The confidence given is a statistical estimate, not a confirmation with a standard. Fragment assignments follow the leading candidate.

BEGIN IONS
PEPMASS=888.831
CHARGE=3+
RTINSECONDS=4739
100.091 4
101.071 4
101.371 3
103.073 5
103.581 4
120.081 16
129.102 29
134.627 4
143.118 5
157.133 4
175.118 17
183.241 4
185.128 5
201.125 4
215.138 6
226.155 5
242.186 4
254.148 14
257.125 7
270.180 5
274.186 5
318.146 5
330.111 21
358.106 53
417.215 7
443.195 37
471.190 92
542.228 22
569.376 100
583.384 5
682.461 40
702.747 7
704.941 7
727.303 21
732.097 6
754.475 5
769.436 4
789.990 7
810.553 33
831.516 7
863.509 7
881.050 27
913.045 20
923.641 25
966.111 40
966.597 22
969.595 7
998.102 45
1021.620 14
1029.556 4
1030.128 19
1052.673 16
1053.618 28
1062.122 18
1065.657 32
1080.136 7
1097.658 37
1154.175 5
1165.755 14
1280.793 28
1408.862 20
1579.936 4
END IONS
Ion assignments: y1 +R (175.118), y2 +V (274.186), y5 +PVV (569.376), y6 +I (682.461), y7 +K (810.553), y8 +I (923.641), y9 +E (1052.673), y10 +L (1165.755), y10(2+) (583.384), y11 +D (1280.793), y12 +K (1408.862), y12(2+) (704.941), y13(2+) +V (754.475), y14(2+) +A (789.990), y15(2+) +M[+15.9949] (863.509), y16(2+) +V (913.045), y17(2+) +I (969.595), y18(2+) +G (998.102), y19(2+) +Q (1062.122), y20(2+) +A (1097.658), y21(2+) +I (1154.175), b3 +C[+39.9949]DV (358.106), b4 +I (471.190), b5 +A (542.228), b7 +QG (727.303), y15-64(2+) (831.516), y16-64(2+) (881.050), y19-64(2+) (1030.128), y19-17(2+) (1053.618), a3 (330.111), a4 (443.195), internal-IA-28 (157.133), internal-IA (185.128), internal-IK (242.186), internal-AQG (257.125), internal-GIV (270.180), internal-VM[+15.9949]A (318.146), internal-GIVM[+15.9949] (417.215), imm Q (101.071)
Top hit: C[+39.9949]DVIAQGIVM[+15.9949]AVKDLEIKIPVVVR
Estimated confidence: 70%
Other possibilities: none
Measured neutral mass: 2663.471 Da

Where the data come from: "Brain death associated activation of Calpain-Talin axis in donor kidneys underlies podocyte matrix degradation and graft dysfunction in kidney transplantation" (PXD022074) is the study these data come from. Taxonomy: Homo sapiens. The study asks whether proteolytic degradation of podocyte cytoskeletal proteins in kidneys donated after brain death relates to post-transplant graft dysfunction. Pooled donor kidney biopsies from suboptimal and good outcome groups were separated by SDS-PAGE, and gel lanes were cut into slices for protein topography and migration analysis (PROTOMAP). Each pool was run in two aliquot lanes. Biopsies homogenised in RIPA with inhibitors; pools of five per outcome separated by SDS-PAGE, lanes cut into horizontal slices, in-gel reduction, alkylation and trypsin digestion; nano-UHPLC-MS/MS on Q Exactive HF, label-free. Sample conditions: run type: fraction series; material: kidney cortex biopsy, pooled; fraction: gel slice 15. The digestion used trypsin. The spectra were recorded on Q Exactive HF.